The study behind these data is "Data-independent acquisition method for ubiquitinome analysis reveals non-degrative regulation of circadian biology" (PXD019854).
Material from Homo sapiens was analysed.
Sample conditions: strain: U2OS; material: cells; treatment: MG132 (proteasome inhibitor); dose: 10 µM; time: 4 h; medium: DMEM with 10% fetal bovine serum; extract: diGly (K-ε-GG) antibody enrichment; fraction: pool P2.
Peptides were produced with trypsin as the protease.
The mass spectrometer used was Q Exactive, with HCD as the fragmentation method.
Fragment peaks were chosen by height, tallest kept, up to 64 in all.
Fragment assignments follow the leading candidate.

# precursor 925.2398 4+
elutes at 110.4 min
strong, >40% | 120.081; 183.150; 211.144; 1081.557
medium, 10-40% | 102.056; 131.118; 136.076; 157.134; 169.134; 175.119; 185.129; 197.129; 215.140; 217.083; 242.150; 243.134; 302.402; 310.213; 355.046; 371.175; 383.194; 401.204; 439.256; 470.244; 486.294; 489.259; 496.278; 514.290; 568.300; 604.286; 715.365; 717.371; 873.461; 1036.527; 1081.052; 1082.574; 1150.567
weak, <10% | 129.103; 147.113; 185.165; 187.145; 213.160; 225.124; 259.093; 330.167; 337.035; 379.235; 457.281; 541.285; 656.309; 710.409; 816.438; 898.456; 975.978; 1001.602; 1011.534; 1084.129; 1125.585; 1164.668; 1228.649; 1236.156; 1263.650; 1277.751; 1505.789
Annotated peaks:
120.081: Imm-F
183.150: IP-CO internal
211.144: IP internal
1081.557: y17^2+ iso1
873.461: y7
310.213: IPV internal
489.259: y3
1150.567: y9
568.300: PVLEE internal
401.204: b4
371.175: PIC(cam) internal
717.371: y5
1081.052: y17^2+
175.119: y1
197.129: PV internal
136.076: Imm-Y
1036.527: y8
439.256: EIPV internal
383.194: b4-H2O
604.286: y4
243.134: EI internal
514.290: b5
470.244: VPIC(cam) internal
715.365: PVLEEF internal
185.129: b2
217.083: SE internal
102.056: Imm-E
157.134: a2
486.294: a5
169.134: PV-CO internal
496.278: b5-H2O
215.140: EI-CO internal
1505.789: y11
330.167: SEI internal
213.160: VL internal
656.309: PIC(cam)VAD internal
1263.650: y10
710.409: b7
975.978: y15^2+
816.438: y6
259.093: EE internal
185.165: VL-CO internal
1228.649: b11
541.285: PIC(cam)VA internal
457.281: FPLV internal
225.124: EI-H2O internal
Peptide candidates:
#1 LASEIPVLEEFPLVPIC(cam)VADK(gg)INYGVLDWQR (0.99)
Mods: carbamidomethylation on C17 and a diglycine remnant of ubiquitin on K21; Molecular formula: C170H265N41O49S; Monoisotopic mass: 3696.9226 Da; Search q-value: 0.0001; From protein: DNA polymerase epsilon catalytic subunit A (POLE, Q07864); Residues: 1596-1626; Protein's organism: Homo sapiens; Observed mass: 3696.930 Da; Residues whose order the peaks leave open: L1-A2, S3-E4, P6-V7, L8-F11, P12-V14, P15-I16, C17-D20, W29-Q30